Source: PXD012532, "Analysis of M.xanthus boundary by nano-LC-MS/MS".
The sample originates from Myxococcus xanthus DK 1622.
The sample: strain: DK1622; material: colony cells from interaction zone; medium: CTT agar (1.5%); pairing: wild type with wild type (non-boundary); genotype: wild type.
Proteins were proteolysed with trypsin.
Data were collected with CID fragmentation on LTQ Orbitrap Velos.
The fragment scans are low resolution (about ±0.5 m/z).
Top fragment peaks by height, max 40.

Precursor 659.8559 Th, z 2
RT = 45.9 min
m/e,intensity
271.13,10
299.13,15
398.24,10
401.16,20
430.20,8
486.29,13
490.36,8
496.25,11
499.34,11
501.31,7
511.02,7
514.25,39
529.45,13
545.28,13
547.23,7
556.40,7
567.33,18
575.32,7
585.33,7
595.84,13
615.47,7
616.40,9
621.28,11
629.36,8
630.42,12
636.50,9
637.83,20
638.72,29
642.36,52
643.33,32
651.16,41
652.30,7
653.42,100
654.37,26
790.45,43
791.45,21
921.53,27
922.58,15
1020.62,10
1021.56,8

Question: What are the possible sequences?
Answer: AGAVVMHPGPINR
Chance of being right: 0.99

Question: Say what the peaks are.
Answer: y4 at 499.34, y5 at 556.40, y6 at 653.42, y7 at 790.45, y8 at 921.53, y9 at 1020.62, y9++ at 511.02, y11++ at 595.84, b4 at 299.13, b5 at 398.24, b6 at 529.45, a6 at 501.31, a4 or y2-H2O at 271.13, prec-H2O++ at 651.16, y6 isotope at 654.37, y7 isotope at 791.45, y8 isotope at 922.58, y9 isotope at 1021.56

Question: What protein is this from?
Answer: Aspartate carbamoyltransferase catalytic subunit (pyrB, Q1D6L9), residues 249 to 261.

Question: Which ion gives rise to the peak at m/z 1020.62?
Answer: The signal at m/z 1020.62 corresponds to y9, namely the last 9 residues (VMHPGPINR), charge 1+.

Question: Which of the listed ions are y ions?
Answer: y4, y5, y6, y7, y8, y9 and y11.